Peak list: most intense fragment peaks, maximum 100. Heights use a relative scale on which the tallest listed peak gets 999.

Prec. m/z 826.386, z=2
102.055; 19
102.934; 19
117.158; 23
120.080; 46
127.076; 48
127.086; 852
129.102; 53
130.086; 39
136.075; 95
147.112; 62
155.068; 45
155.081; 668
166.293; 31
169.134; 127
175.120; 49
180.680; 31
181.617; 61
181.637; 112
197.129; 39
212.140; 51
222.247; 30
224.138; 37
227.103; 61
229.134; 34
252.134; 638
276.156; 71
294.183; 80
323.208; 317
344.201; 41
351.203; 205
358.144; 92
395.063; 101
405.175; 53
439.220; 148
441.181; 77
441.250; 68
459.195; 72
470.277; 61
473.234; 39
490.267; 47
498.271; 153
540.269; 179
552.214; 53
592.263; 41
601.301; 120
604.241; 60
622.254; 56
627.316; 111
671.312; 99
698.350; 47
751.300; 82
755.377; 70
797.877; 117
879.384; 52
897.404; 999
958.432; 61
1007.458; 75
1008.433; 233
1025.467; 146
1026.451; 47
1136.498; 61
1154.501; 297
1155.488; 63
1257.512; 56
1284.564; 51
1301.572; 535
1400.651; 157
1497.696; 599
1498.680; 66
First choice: GPPVFEQPEMTYEK [firm]
Molecular formula: C75H110N16O24S | Monoisotopic mass: 1650.7600 Da | Intensity explained: 86% | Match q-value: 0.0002 | Cleavage: one end was not made by the enzyme | Order not shown by the fragments: P8-E9
Fragment ions: 102.055 Imm-E; 120.080 Imm-F; 127.086 a2; 129.102 y1-H2O; 130.086 y1-NH3; 136.075 Imm-Y; 147.112 y1; 155.081 b2; 169.134 int. PV-CO; 197.129 int. PV; 224.138 a3; 227.103 int. PE; 252.134 b3; 276.156 y2; 294.183 int. PPV; 323.208 a4; 351.203 b4; 358.144 int. PEM; 405.175 int. FEQ; 439.220 y3; 441.250 int. PPVF; 459.195 int. PEMT; 470.277 a5; 498.271 b5; 540.269 y4; 601.301 int. PVFEQ; 622.254 int. PEMTY; 627.316 b6; 671.312 y5; 698.350 int. PPVFEQ; 751.300 int. PEMTYE; 755.377 b7; 797.877 y13++; 879.384 y7-H2O; 897.404 y7; 1007.458 y8-H2O; 1008.433 y8-NH3; 1025.467 y8; 1136.498 y9-H2O; 1154.501 y9; 1284.564 y10-NH3; 1301.572 y10; 1400.651 y11; 1497.696 y12

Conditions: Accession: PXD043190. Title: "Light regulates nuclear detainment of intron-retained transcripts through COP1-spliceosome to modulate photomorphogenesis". The sample derives from Arabidopsis thaliana. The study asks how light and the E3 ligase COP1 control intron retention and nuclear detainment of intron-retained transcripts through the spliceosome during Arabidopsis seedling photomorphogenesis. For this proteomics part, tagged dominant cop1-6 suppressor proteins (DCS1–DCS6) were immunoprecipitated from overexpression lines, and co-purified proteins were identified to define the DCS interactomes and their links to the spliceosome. Sample details: genotype: DCS2 overexpression (YFP tag); treatment: immunoprecipitation bait DCS2 (YFP tag). Protein digestion was performed with trypsin. The measurements used Orbitrap Fusion as the mass spectrometer and HCD for fragmentation.